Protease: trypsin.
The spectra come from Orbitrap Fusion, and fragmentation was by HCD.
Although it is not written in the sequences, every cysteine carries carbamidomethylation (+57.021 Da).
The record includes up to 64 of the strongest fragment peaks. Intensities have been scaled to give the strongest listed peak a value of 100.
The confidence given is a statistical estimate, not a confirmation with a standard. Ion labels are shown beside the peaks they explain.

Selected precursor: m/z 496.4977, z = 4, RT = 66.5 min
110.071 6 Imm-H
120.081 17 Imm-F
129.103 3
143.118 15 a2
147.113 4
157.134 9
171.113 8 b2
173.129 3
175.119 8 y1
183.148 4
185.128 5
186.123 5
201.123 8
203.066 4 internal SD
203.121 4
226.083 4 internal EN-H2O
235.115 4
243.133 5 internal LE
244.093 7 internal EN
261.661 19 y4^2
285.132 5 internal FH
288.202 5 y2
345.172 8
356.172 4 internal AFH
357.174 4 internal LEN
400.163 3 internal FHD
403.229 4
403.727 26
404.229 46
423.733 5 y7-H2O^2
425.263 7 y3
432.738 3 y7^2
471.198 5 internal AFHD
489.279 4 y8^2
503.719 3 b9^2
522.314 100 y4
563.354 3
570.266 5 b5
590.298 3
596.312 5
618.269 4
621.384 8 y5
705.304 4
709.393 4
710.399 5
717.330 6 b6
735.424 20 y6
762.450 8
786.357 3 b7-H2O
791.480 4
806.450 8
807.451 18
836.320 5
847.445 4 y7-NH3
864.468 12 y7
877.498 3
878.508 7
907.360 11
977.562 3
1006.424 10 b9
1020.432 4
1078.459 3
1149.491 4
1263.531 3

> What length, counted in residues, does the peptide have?
17 amino acid residues.

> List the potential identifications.
VAFHDFSSDLENVPHLR - secure

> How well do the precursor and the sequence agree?
The computed m/z is 496.4984; the error is therefore -1.5 ppm.